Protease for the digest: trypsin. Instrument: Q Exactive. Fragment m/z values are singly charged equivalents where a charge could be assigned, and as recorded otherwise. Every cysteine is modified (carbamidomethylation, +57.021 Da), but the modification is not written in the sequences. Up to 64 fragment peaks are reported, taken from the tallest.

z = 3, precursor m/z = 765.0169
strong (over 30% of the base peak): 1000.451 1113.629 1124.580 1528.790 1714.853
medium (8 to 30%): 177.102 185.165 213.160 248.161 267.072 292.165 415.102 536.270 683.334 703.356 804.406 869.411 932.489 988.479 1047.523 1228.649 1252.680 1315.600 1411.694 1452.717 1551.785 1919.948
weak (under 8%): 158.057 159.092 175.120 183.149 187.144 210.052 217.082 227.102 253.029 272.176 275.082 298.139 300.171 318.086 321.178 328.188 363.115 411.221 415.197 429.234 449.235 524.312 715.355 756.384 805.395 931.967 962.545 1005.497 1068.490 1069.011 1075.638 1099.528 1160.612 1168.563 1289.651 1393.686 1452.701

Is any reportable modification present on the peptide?
Yes (carbamylation on the N-terminus).

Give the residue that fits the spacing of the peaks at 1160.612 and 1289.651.
Taking the difference yields 129.039, in agreement with glutamate (E), residue mass 129.043.

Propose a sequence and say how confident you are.
[+43.0058]-NCGGFYVYELDKTPACSLR (0.90)

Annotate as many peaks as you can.
158.057 b1; 175.120 y1; 275.082 int(CGG); 318.086 b2; 415.102 b4-NH3; 703.356 y6; 804.406 y7; 932.489 y8; 988.479 y17^2; 1047.523 y9; 1068.490 y18^2; 1160.612 y10; 1289.651 y11; 1452.717 y12; 1551.785 y13; 1714.853 y14